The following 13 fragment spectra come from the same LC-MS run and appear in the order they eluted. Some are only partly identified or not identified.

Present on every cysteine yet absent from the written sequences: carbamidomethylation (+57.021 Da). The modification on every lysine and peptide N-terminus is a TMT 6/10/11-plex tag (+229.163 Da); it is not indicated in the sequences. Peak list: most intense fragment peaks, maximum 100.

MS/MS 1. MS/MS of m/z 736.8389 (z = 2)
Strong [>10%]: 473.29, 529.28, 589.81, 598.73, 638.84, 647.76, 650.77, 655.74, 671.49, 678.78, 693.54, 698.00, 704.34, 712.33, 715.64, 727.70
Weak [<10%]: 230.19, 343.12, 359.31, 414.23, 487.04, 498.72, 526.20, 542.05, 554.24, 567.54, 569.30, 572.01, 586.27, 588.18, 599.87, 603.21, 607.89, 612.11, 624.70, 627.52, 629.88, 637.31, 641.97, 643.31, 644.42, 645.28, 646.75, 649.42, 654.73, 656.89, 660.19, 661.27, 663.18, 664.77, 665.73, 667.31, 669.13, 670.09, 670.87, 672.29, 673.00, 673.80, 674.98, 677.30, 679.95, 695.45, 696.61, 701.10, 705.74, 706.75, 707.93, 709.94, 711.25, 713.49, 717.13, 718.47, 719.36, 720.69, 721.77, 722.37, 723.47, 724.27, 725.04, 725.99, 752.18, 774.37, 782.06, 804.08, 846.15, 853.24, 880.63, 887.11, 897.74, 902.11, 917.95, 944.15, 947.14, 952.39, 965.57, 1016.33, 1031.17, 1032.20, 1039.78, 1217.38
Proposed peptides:
* LADAM(ox)AES(ph)PSR (prob. 0.95)
Bond coverage: 4 of 10; Residues the ladder does not order: L1-D3, A4-A6, P9-R11
Identified fragments: 359.31 [y3]; 526.20 [y4]; 529.28 [b3]; 637.31 [y5-H2O]; 655.74 [y5]; 656.89 [y5 13C]; 727.70 [parent-H2O++]

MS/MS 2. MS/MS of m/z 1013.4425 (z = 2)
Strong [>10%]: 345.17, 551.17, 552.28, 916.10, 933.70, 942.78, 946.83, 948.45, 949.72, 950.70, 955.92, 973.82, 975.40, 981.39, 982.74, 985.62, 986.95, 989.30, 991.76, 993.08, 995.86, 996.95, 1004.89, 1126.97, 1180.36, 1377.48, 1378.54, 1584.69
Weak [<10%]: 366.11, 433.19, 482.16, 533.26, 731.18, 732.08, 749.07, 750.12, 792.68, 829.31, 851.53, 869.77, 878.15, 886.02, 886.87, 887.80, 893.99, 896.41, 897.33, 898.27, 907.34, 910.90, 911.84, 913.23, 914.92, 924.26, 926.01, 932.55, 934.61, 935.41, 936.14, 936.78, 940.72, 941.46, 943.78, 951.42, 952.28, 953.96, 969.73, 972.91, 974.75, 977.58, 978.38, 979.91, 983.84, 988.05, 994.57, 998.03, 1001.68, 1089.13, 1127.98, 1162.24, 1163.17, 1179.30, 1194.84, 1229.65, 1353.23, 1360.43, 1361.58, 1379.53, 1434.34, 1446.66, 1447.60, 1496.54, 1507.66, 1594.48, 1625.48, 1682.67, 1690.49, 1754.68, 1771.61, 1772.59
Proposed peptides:
* DHS(ph)PTPSVFNSDEER (prob. 0.90)
Bond coverage: 6 of 14; Residues the ladder does not order: P4-S7, F9-D12, E13-R15
Identified fragments: 345.17 [b1]; 433.19 [y3]; 482.16 [b2]; 551.17 [b3-H3PO4]; 552.28 [b3-H3PO4 13C]; 829.31 [b5-H2O]; 896.41 [y7]; 897.33 [y7 13C]; 995.86 [y8]; 996.95 [y8 13C]; 1004.89 [parent-H2O++]; 1377.48 [y12]; 1446.66 [y13-H3PO4]; 1447.60 [y13-H3PO4 13C]

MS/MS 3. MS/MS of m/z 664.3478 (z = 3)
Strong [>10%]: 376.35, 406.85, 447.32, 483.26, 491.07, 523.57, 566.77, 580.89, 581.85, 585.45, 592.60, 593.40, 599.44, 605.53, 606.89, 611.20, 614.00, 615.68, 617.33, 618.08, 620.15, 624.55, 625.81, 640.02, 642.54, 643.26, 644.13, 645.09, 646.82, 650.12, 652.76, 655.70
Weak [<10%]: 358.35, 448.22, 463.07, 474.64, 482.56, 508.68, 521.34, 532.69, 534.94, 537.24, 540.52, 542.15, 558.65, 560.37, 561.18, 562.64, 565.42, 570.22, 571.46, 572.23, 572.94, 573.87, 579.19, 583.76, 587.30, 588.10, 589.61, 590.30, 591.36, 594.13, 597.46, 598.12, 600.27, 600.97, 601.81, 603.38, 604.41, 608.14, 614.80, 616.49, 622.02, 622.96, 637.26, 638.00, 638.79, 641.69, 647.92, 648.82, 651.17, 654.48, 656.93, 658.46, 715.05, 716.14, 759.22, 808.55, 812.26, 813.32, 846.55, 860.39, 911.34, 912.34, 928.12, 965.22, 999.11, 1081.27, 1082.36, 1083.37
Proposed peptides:
* EPPVGTTST(ph)PPQNK (prob. 0.30)
* EPPVGTTS(ph)TPPQNK (prob. 0.25)
* EPPVGTT(ph)STPPQNK (prob. 0.25)
* EPPVGT(ph)TSTPPQNK (prob. 0.15)
Identified fragments for the first candidate: 376.35 [y1]; 406.85 [y5++]; 447.32 [b7-H2O++]; 591.36 [y8++]

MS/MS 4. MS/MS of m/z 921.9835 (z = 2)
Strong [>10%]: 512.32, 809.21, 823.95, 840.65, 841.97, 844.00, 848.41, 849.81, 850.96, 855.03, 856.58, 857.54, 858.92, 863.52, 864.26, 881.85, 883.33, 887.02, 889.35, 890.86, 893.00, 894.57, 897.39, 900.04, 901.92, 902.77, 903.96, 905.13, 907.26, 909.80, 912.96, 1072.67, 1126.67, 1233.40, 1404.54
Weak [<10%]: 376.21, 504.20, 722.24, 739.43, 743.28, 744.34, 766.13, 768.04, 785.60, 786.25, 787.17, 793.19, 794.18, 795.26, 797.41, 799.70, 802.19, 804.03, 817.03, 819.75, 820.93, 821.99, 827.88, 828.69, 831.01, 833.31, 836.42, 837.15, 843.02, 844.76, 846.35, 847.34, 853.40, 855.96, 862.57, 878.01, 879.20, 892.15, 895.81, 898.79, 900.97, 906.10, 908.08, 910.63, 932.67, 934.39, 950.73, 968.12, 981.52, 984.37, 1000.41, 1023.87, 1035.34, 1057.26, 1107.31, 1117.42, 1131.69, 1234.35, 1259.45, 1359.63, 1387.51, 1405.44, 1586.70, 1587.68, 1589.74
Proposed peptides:
* RGS(ph)PTTGLMEQK (prob. 0.85)
* other (prob. 0.15)
Bond coverage: 3 of 11; Residues the ladder does not order: R1-T6, G7-E10
Identified fragments: 376.21 [y1]; 504.20 [y2]; 512.32 [b3-H3PO4]; 912.96 [parent-H2O++]; 934.39 [y6]; 981.52 [b8-H3PO4]; 1359.63 [y11-H3PO4]

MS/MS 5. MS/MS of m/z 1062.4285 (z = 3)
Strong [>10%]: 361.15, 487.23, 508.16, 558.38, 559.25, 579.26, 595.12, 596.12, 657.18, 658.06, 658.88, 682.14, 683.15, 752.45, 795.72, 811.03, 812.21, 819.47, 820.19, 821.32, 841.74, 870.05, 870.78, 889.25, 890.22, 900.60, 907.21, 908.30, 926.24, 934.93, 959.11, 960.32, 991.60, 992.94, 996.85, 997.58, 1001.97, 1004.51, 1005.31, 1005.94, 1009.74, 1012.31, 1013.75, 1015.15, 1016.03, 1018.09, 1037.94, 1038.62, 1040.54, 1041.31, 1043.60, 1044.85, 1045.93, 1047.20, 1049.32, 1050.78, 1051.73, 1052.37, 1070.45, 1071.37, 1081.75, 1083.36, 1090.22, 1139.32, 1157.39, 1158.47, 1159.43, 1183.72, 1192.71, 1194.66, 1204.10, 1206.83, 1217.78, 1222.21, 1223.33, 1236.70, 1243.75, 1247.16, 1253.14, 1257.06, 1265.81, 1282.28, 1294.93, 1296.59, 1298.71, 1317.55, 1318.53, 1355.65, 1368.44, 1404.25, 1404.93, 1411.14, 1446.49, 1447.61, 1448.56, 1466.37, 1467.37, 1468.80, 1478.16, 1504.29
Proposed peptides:
* SAVAVYSYSCEGSEDES(ph)EDESSFEGR (prob. 0.75)
* SAVAVYSYSCEGS(ph)EDESEDESSFEGR (prob. 0.10)
* SAVAVYSYSCEGSEDESEDES(ph)SFEGR (prob. 0.05)
Identified fragments for the first candidate: 361.15 [y3]; 487.23 [b3]; 508.16 [y4]; 558.38 [b4]; 559.25 [b4 13C]; 595.12 [y5]; 596.12 [y5 13C]; 657.18 [b5]; 658.06 [b5 13C]; 682.14 [y6]; 683.15 [y6 13C]; 795.72 [b13++]; 811.03 [y7]; 820.19 [b6]; 841.74 [y14++]; 870.05 [y15++]; 889.25 [b7-H2O]; 907.21 [b7]; 926.24 [y8]; 934.93 [y16++]; 1015.15 [y17++]; 1052.37 [b8-H2O]; 1070.45 [b8]; 1071.37 [b8 13C]; 1157.39 [b9]; 1158.47 [b9 13C]; 1183.72 [y20++]; 1222.21 [y10]; 1223.33 [y10 13C]; 1247.16 [b21-H3PO4++]; 1317.55 [b10]; 1318.53 [b10 13C]; 1368.44 [y12-H3PO4]; 1446.49 [b11]; 1466.37 [y12]

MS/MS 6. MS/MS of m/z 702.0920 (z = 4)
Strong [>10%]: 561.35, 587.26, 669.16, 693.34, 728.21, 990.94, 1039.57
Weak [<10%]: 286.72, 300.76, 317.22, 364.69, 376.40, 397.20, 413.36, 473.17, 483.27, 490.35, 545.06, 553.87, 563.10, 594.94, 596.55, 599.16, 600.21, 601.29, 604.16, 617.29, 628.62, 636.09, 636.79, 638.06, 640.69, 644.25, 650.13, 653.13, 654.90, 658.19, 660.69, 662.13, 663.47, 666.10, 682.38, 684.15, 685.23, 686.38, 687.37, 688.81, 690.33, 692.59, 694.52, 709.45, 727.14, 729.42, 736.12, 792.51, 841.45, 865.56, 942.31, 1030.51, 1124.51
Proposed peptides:
* SPWQPPTTPS(ph)PEPEPVPEPDRR (prob. 0.95)
Bond coverage: 8 of 21; Residues the ladder does not order: S1-W3, P6-T8, P9-S10, P13-E14, P15-R22
Identified fragments: 483.27 [y8++]; 561.35 [y14+++]; 596.55 [y10++]; 600.21 [b3]; 601.29 [b3 13C]; 660.69 [y11++]; 687.37 [y18-H2O+++]; 693.34 [y18+++]; 709.45 [y12++]; 728.21 [b4]; 841.45 [y14++]; 990.94 [y17++]; 1030.51 [y18-H2O++]; 1039.57 [y18++]; 1124.51 [b8]

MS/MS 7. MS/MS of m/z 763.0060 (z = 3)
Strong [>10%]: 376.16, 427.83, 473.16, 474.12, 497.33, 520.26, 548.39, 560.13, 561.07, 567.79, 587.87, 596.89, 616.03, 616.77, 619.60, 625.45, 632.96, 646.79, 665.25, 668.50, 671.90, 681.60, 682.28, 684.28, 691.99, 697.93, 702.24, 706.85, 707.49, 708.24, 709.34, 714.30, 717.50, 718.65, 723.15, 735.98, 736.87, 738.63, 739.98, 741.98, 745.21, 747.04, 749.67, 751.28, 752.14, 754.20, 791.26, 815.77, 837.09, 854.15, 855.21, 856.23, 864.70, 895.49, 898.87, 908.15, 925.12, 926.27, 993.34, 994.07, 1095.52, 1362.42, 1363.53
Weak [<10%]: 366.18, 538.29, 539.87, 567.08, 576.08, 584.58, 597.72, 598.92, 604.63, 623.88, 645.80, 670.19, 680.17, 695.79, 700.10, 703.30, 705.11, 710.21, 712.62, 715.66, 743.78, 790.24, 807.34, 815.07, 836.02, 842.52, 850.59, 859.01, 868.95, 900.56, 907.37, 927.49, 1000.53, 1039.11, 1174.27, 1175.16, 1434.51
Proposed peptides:
* SQS(ph)QAS(ph)LTGLAFM(ox)SPSNR (prob. 0.50)
* S(ph)QSQAS(ph)LTGLAFM(ox)SPSNR (prob. 0.35)
* other (prob. 0.15)
Identified fragments for the first candidate: 376.16 [y3]; 473.16 [y4]; 548.39 [y10++]; 560.13 [y5]; 576.08 [b9-H3PO4++]; 598.92 [y11++]; 616.03 [b9-H2O++]; 625.45 [b9++]; 632.96 [b10-H3PO4++]; 668.50 [b11-H3PO4++]; 682.28 [b10++]; 717.50 [b11++]; 723.15 [b4-NH3]; 738.63 [y13++]; 741.98 [b12-H3PO4++]; 854.15 [y7]; 859.01 [b14-H3PO4++]; 864.70 [b13++]; 907.37 [b15-H3PO4++ or y8-H2O]; 908.15 [y8-NH3 or b14++]; 925.12 [y8]; 993.34 [b7-H3PO4]; 1095.52 [y10]; 1174.27 [b8-H2O]; 1362.42 [b10]; 1363.53 [b10 13C]

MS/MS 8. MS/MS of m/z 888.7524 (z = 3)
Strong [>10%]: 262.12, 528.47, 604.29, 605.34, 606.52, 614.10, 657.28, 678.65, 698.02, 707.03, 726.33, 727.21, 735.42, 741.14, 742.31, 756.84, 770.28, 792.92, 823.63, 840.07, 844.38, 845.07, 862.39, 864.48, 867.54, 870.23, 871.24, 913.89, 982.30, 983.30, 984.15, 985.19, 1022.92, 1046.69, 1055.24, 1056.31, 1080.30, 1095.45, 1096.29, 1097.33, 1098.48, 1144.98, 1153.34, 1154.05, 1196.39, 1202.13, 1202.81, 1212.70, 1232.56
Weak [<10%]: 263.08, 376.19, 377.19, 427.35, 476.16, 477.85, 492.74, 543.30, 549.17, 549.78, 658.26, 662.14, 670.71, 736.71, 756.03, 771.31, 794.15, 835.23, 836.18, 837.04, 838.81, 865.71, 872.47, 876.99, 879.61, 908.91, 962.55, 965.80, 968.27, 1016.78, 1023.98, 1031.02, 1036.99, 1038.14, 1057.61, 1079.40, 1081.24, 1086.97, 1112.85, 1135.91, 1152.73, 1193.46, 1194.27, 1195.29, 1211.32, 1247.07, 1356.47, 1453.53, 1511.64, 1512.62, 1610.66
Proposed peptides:
* LSINLT(ph)EDEEGVANEHQVDSR (prob. 0.98)
Bond coverage: 15 of 20; Residues the ladder does not order: L1-I3, T6-E7, G11-V12, S20-R21
Identified fragments: 262.12 [y2]; 476.16 [y4]; 492.74 [y8++]; 543.30 [b3]; 604.29 [y5]; 606.52 [y11++]; 657.28 [b4]; 670.71 [y12++]; 707.03 [b11-H3PO4++]; 726.33 [y13-H2O++]; 735.42 [y13++]; 741.14 [y6]; 756.03 [b11++ or b12-H3PO4++]; 770.28 [b5]; 771.31 [b5 13C]; 792.92 [y14++]; 870.23 [y7]; 962.55 [b15++]; 982.30 [b7-H3PO4 or b16-H3PO4++]; 984.15 [y8]; 1031.02 [b16++]; 1055.24 [y9]; 1056.31 [y9 13C]; 1080.30 [b7]; 1081.24 [b7 13C]; 1095.45 [b18-H3PO4++ or b17++]; 1144.98 [b18++]; 1153.34 [b19-H3PO4++]; 1195.29 [b8]; 1196.39 [b20-H3PO4++]; 1202.13 [b19++]; 1211.32 [y11]; 1453.53 [b10]; 1511.64 [b12-H3PO4]; 1512.62 [b12-H3PO4 13C]

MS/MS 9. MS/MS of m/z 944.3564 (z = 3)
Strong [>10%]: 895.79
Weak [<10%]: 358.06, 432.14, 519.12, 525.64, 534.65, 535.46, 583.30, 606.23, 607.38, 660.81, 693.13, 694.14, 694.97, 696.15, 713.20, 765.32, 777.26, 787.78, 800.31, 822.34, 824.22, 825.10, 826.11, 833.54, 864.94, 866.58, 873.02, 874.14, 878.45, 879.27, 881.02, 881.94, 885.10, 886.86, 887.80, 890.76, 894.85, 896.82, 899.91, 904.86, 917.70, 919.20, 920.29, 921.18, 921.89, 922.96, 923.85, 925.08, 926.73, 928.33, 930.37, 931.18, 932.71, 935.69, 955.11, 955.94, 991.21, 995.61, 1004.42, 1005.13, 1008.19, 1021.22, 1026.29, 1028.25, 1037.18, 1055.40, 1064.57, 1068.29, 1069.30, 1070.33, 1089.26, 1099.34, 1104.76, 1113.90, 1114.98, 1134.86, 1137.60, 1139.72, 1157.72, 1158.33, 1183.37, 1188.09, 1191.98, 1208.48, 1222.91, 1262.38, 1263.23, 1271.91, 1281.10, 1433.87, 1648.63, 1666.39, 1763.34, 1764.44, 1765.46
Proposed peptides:
* GVDFES(ph)DEDDDDDPFMSSSCPR (prob. 0.90)
Bond coverage: 6 of 21; Residues the ladder does not order: G1-D7, E8-D13, S18-R22
Identified fragments: 534.65 [y9++]; 606.23 [y5]; 607.38 [y5 13C]; 693.13 [y6]; 694.14 [y6 13C]; 824.22 [y7]; 825.10 [y7 13C]; 886.86 [y15++]; 931.18 [b14++]; 1004.42 [b15++]; 1068.29 [y9]; 1069.30 [y9 13C]; 1763.34 [b13]

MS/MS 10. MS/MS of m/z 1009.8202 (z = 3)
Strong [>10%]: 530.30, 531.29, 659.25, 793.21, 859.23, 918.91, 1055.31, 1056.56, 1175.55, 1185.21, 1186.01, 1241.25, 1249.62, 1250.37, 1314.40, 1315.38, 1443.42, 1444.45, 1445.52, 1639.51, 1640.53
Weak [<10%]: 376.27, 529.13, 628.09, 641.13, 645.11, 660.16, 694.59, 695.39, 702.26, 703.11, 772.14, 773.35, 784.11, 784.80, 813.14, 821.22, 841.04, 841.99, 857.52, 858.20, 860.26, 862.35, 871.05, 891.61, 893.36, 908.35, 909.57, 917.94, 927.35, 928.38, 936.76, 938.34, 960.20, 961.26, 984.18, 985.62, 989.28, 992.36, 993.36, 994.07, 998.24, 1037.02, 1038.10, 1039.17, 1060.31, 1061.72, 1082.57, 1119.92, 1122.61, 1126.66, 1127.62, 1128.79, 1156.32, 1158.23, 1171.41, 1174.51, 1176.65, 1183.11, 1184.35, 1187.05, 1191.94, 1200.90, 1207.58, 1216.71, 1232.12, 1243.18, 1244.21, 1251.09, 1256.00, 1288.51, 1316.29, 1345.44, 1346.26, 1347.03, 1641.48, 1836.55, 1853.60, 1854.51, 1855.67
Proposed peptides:
* DDLETS(ph)SDAAEPVTINSNSLEPGK (prob. 0.45)
* DDLET(ph)SSDAAEPVTINSNSLEPGK (prob. 0.30)
* DDLETSS(ph)DAAEPVTINSNSLEPGK (prob. 0.25)
Identified fragments for the first candidate: 376.27 [y1]; 530.30 [y3]; 531.29 [y3 13C]; 659.25 [y4]; 660.16 [y4 13C]; 702.26 [b4]; 703.11 [b4 13C]; 793.21 [y13++]; 857.52 [y14++]; 859.23 [y6]; 860.26 [y6 13C]; 927.35 [b15++]; 1128.79 [b19++]; 1174.51 [y9]; 1185.21 [b20++]; 1249.62 [b21++]; 1314.40 [b10]; 1315.38 [b10 13C]; 1345.44 [b11-H3PO4]; 1443.42 [b11]; 1444.45 [b11 13C]; 1639.51 [b13]

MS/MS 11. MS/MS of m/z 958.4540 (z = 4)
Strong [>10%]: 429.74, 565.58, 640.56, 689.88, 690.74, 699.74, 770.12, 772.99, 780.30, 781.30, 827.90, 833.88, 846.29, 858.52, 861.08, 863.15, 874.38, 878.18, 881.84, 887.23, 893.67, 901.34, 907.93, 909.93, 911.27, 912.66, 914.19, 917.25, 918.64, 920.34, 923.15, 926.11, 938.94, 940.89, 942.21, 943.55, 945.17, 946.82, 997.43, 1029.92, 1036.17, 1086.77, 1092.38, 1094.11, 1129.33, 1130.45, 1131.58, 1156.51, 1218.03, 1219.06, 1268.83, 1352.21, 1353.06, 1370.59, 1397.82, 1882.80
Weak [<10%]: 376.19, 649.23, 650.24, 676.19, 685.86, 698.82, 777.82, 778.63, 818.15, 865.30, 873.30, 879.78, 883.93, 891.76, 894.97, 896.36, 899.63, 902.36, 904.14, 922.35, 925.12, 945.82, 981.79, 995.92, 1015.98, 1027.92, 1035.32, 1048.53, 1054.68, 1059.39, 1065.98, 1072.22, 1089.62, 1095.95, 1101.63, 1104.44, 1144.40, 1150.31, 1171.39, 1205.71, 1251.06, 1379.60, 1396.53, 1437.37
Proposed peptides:
* GPSPLVTM(ox)TPAVPAVT(ph)PVDEESSDGEPDQEAVQR (prob. 0.75)
* GPSPLVTM(ox)T(ph)PAVPAVTPVDEESSDGEPDQEAVQR (prob. 0.05)
* other (prob. 0.20)
Identified fragments for the first candidate: 780.30 [b6]; 942.21 [y8]; 945.82 [y17++]; 1029.92 [b19-H3PO4++]; 1094.11 [b20-H3PO4++]; 1101.63 [a9]; 1218.03 [y22++]; 1251.06 [b22++]

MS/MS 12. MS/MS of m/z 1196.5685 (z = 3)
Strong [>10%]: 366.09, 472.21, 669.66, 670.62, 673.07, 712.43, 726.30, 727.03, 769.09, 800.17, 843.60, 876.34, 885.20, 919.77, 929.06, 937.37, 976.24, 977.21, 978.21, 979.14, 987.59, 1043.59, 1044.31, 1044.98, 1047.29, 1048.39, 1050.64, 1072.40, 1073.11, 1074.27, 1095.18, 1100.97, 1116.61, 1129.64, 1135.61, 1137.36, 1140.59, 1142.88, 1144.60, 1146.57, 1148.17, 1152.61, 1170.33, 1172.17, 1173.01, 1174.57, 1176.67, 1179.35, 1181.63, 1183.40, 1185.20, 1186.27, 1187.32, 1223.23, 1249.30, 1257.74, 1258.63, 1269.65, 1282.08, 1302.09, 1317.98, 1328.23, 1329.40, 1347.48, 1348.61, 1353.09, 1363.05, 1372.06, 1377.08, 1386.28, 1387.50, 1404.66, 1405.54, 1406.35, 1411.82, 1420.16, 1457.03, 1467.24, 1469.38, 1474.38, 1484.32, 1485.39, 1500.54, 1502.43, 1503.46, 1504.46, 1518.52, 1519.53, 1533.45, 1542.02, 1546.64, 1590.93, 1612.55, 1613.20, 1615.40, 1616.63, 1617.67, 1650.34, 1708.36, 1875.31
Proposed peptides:
* QNPTVGSHCAGLFSTSVLGGSSS(ph)APNLQDYAR (prob. 0.50)
* QNPTVGSHCAGLFSTSVLGGSS(ph)SAPNLQDYAR (prob. 0.25)
* QNPTVGSHCAGLFSTSVLGGS(ph)SSAPNLQDYAR (prob. 0.15)
Identified fragments for the first candidate: 472.21 [b2]; 726.30 [b12++]; 800.17 [b13++]; 843.60 [b14++]; 937.37 [b16++]; 976.24 [y8]; 977.21 [y8 13C]; 978.21 [b17-H2O++]; 1043.59 [b18++]; 1050.64 [b8]; 1072.40 [b19++]; 1100.97 [b20++]; 1116.61 [y10-H3PO4 or y21-H2O++]; 1140.59 [y23-H3PO4++]; 1257.74 [b24-H3PO4++]; 1269.65 [y24++]; 1404.66 [y14-H3PO4]; 1405.54 [y14-H3PO4 13C]; 1502.43 [y14]

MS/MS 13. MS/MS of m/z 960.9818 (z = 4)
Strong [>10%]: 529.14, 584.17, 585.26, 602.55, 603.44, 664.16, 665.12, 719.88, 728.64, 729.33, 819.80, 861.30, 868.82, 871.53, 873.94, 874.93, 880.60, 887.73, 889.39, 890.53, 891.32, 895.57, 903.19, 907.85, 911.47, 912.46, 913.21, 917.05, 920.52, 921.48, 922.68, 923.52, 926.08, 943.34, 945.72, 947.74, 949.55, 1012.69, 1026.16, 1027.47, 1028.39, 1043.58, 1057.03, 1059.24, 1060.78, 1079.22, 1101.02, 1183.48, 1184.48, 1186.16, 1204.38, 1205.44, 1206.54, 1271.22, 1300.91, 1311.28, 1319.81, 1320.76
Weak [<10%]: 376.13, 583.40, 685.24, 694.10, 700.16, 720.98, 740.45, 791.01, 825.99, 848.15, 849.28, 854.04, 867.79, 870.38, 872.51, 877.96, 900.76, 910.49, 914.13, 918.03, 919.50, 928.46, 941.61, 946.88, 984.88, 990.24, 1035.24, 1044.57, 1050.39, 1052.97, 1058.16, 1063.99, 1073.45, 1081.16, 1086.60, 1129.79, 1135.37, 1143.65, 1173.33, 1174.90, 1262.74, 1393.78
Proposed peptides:
* S(ph)PGLPQPAFPPGQTAPVVFSTPQATQMNTPSQPR (prob. 0.90)
Bond coverage: 9 of 33; Residues the ladder does not order: S1-L4, P5-Q6, P7-F9, P10-T14, P16-V17, F19-N28, P30-R34
Identified fragments: 584.17 [y5]; 585.26 [y5 13C]; 664.16 [b4]; 665.12 [b4 13C]; 685.24 [y6]; 889.39 [b6]; 890.53 [b6 13C]; 945.72 [y17++]; 1026.16 [b18++]; 1043.58 [y19++]; 1079.22 [y20++]; 1204.38 [b9]; 1205.44 [b9 13C]

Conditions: Sample from Mus musculus. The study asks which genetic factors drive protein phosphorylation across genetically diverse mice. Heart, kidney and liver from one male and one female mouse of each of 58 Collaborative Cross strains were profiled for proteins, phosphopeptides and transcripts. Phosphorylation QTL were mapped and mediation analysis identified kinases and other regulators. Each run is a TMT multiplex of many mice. Sample details: strain: Collaborative Cross strains (mixed in multiplex); material: liver; treatment: fasted 6 hours; extract: Fe-NTA phosphopeptide enrichment; multiplexed samples: male and female mice of 58 Collaborative Cross strains plus pooled reference. Digestion was done with trypsin. Ions fragmented via CID. The fragment scans are low resolution (about ±0.5 m/z).